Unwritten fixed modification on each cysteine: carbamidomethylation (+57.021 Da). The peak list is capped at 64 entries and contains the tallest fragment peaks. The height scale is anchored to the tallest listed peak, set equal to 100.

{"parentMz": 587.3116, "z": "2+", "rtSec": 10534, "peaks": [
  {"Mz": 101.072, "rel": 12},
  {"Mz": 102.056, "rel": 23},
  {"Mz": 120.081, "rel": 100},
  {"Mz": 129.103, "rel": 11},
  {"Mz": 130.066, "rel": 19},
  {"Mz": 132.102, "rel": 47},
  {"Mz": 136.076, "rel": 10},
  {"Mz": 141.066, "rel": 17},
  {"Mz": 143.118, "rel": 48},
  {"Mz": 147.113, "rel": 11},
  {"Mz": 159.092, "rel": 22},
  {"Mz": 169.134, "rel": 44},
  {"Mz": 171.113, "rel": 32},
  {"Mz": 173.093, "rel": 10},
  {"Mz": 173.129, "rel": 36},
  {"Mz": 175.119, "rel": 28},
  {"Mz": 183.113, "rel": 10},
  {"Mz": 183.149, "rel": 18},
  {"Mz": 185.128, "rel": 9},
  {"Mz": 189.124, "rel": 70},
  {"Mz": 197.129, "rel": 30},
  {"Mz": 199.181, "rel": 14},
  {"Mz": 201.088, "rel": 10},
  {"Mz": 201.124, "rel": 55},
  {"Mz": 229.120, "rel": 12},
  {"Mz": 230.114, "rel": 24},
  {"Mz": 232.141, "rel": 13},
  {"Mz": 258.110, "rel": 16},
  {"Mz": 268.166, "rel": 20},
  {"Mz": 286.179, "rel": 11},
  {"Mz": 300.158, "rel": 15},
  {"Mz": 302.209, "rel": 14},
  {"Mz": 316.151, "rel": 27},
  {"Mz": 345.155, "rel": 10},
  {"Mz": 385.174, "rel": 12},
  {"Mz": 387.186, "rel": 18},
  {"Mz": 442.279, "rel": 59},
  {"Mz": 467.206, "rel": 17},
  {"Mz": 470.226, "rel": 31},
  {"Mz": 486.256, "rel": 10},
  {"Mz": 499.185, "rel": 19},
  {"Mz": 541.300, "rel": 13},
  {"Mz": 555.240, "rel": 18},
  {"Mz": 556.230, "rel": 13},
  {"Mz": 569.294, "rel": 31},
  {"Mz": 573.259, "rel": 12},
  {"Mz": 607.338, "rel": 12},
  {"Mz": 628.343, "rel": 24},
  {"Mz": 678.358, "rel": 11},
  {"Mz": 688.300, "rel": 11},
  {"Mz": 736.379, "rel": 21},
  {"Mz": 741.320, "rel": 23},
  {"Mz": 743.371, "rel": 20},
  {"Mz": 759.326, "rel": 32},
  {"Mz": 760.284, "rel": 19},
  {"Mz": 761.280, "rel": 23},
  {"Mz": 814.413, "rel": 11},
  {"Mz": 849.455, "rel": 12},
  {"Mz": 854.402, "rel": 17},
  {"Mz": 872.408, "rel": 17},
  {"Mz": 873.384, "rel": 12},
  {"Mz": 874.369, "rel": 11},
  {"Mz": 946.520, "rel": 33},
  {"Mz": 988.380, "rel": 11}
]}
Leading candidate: QETVDWLLGL, probability 99%
Monoisotopic mass: 1172.6077 Da
Explained intensity: 29%
Cleavages seen: 6 of 9
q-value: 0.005
Neutral mass: 1172.609 Da
Specificity: one end was not made by the enzyme
Peak assignments:
* 101.07 = a1
* 102.06 = immonium E
* 132.10 = y1
* 159.09 = immonium W
* 171.11 = y2-H2O
* 189.12 = y2
* 230.11 = a2
* 258.11 = b2
* 302.21 = y3
* 316.15 = int(TVD)
* 555.24 = b5-H2O
* 556.23 = b5-NH3
* 573.26 = b5
* 741.32 = b6-H2O
* 759.33 = b6
* 854.40 = b7-H2O
* 872.41 = b7

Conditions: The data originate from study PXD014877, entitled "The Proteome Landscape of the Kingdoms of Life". Recorded for this sample: organism: Gallus gallus; fraction: high-pH fraction 7. The protein sample was treated with trypsin for digestion. Recorded with HCD fragmentation (instrument: Q Exactive).